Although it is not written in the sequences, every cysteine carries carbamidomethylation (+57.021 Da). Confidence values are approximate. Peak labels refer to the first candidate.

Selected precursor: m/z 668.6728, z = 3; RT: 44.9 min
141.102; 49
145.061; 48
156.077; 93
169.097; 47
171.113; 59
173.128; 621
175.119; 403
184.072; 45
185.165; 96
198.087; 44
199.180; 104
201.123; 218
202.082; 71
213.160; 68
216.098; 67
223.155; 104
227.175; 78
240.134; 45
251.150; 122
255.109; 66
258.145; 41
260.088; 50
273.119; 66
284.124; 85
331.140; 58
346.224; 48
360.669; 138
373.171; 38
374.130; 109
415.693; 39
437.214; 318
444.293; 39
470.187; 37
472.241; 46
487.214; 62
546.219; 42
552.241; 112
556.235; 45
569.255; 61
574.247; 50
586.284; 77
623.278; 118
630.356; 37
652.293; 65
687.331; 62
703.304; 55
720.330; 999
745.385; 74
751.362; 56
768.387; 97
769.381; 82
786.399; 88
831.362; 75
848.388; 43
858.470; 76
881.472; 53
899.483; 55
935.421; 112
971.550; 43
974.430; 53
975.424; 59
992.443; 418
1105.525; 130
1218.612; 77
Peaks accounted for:
mz,ion
175.12,y1 +R
437.21,y3 +FD
552.24,y4 +D
623.28,y5 +A
720.33,y6 +P
360.67,y6(2+)
848.39,y7 +Q
935.42,y8 +S
992.44,y9 +G
1105.53,y10 +L
1218.61,y11 +L
201.12,b2 +TV
574.25,b6
687.33,b7 +L
786.40,b8 +V
899.48,b9 +L
273.12,y2-17
703.30,y6-17
831.36,y7-17
415.69,y7-18(2+)
974.43,y9-18
975.42,y9-17
556.24,b6-18
768.39,b8-18
881.47,b9-18
173.13,a2
141.10,internal PA-28
145.06,internal SG
169.10,internal PA
171.11,internal LG
184.07,internal NS-18
185.17,internal LV-28
198.09,internal SQ-18
199.18,internal LL-28
202.08,internal NS
213.16,internal LV
216.10,internal SQ
227.18,internal LL
240.13,internal LGS-18
258.15,internal LGS
260.09,internal SGD
284.12,internal PAD
373.17,internal SGDL
374.13,internal NSGD
546.22,internal PADFD
Peptide candidates:
1) TVNSGDLVLLGSQPADFDR 0.99
Mods: none
Monoisotopic mass: 2002.9960 Da
Backbone bonds with an ion: 13 of 18
Species: Aliivibrio salmonicida
Order not fixed by the main ion series: T1-V2, N3-D6, F17-D18

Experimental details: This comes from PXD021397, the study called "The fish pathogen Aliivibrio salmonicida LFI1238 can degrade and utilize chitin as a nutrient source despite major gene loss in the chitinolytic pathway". The sample analysed here came from Aliivibrio salmonicida LFI1238. Sample details: strain: LFI1238; medium: minimal medium with 1% beta-chitin as sole carbon source; time: mid-exponential phase. Enzyme used for proteolysis: trypsin. Tandem mass spectra were obtained on Q Exactive by means of HCD fragmentation.